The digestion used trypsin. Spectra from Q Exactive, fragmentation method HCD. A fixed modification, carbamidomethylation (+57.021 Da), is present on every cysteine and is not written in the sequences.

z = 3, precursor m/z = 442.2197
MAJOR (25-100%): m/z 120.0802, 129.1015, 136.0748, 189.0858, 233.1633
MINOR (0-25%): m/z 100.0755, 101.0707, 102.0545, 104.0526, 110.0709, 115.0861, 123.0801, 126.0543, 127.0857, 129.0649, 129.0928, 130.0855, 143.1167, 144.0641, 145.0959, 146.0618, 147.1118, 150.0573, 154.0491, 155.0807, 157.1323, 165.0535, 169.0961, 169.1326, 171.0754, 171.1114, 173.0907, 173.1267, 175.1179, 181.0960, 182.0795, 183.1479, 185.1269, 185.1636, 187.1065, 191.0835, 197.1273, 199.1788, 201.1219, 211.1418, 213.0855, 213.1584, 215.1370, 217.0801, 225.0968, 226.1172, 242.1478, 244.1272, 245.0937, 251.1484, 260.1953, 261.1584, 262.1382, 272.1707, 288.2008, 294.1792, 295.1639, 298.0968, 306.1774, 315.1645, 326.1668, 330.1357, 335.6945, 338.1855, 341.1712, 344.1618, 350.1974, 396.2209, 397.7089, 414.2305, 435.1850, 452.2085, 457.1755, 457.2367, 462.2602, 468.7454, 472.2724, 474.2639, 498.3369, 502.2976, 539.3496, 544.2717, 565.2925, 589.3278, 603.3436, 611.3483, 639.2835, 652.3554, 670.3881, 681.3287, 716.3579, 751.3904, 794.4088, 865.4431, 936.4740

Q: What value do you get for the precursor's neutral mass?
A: The expression (m/z − 1.00728) × 3 evaluates to 1323.637 Da.

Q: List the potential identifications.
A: {"SEATAAIHSYFK": "probable, 90%"}

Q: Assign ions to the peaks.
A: y(1) = 147.1118, y(2) = 294.1792, y(3) = 457.2367, y(4) = 544.2717, y(5) = 681.3287, y(5)(2+) = 341.1712, y(6) = 794.4088, y(6)(2+) = 397.7089, y(7) = 865.4431, y(8) = 936.4740, y(8)(2+) = 468.7454, b(2) = 217.0801, y(1)-H2O = 129.1015, y(1)-NH3 = 130.0855, a(2) = 189.0858, internal-ATA-H2O = 226.1172, internal-ATA = 244.1272, internal-ATAA = 315.1645, Imm-E = 102.0545, Imm-H = 110.0709, Imm-F = 120.0802, Imm-Y = 136.0748

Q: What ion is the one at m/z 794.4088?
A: The peak at m/z 794.4088 is assigned to y(6), which represents the last 6 residues (IHSYFK), charge 1+.